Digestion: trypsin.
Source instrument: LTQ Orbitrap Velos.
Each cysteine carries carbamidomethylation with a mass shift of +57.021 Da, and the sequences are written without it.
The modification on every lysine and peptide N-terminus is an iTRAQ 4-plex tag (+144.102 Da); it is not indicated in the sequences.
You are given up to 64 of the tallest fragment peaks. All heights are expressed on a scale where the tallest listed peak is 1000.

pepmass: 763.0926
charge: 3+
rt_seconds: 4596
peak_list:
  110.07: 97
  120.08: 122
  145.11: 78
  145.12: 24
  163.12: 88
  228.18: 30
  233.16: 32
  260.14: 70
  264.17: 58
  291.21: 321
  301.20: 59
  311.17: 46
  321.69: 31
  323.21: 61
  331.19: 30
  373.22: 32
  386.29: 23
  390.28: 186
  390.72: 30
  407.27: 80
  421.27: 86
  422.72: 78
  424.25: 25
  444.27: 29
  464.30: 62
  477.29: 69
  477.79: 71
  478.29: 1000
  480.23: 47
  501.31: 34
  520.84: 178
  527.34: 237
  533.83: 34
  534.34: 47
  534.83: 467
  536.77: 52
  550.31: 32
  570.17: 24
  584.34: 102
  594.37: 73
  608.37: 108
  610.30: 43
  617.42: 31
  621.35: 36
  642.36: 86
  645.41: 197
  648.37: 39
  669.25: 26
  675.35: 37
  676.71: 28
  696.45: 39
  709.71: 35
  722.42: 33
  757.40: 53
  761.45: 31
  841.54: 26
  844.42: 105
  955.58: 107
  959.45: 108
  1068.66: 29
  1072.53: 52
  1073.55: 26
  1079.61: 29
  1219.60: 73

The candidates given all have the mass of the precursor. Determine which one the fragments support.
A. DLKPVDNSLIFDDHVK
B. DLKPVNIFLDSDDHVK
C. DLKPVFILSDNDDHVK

Chosen: B (DLKPVNIFLDSDDHVK). Looking at matched b and y ions, we get 13 for A, 27 for B and 13 for C.

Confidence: near certain, 99%
Fragment matches:
m/z 110.07: H immonium
m/z 120.08: F immonium
m/z 145.11: intact tag
m/z 260.14: b1
m/z 264.17: y3 2+
m/z 291.21: y1
m/z 311.17: int(PVN)
m/z 321.69: y4 2+
m/z 323.21: b3 2+
m/z 373.22: b2
m/z 386.29: int(LK)
m/z 390.28: y2
m/z 421.27: b5 2+
m/z 422.72: y6 2+
m/z 424.25: int(PVNI)
m/z 478.29: b6 2+
m/z 480.23: y7 2+
m/z 527.34: y3
m/z 534.83: b7 2+
m/z 536.77: y8 2+
m/z 608.37: b8 2+
m/z 610.30: y9 2+
m/z 617.42: a3
m/z 642.36: y4
m/z 645.41: b3
m/z 676.71: y15 3+
m/z 722.42: b10 2+
m/z 757.40: y5
m/z 841.54: b5
m/z 844.42: y6
m/z 955.58: b6
m/z 959.45: y7
m/z 1068.66: b7
m/z 1072.53: y8
m/z 1219.60: y9